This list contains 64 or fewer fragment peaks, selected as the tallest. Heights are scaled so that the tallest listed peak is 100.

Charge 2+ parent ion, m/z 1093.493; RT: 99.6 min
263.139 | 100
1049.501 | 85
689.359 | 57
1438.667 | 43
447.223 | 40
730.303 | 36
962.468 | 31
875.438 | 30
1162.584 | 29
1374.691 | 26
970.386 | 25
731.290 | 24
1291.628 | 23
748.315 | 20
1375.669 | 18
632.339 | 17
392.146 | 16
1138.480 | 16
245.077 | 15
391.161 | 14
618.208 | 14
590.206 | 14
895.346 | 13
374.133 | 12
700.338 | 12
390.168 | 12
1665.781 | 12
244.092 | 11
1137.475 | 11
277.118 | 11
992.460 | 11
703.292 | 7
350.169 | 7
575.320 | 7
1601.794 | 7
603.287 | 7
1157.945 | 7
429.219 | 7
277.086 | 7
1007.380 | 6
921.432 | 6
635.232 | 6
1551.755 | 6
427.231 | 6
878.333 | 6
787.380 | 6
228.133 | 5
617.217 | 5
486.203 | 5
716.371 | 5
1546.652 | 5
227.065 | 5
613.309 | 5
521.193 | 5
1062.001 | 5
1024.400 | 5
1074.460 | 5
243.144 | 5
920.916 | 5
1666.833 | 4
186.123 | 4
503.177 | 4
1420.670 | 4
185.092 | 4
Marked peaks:
y2 263.139
y3 350.169
y4 447.223
y5 575.320
y6 632.339
y7 689.359
y8 875.438
y9 962.468
y10 1049.501
y11 1162.584
y12 1291.628
y13 1438.667
y14 1551.755
y15 1665.781
b2 245.077
b3 392.146
b4 521.193
b5 635.232
b6 748.315
b7 895.346
b8 1024.400
b9 1137.475
y13-H2O 1420.670
y15-CH4SO 1601.794
b2-H2O 227.065
b3-H2O 374.133
b4-H2O 503.177
b5-H2O 617.217
b5-NH3 618.208
b6-H2O 730.303
b6-NH3 731.290
b7-NH3 878.333
int(PS) 185.092
int(GK) 186.123
int(NI) 228.133
int(GGK) 243.144
int(EN) 244.092
int(M[+15.9949]E) 277.086
int(FE) 277.118
int(IM[+15.9949]E) 390.168
int(FEN) 391.161
b9 M+1 1138.480
Shortlist:
#1 EDFENIM[+15.9949]EISSWGGKPSPF 99%
Bonds covered: 16 of 18; Protein's organism: Homo sapiens; Precursor neutral mass: 2184.971 Da

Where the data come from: Material from Homo sapiens was analysed. The sample: method: label-free. For these spectra the fragmentation method was HCD.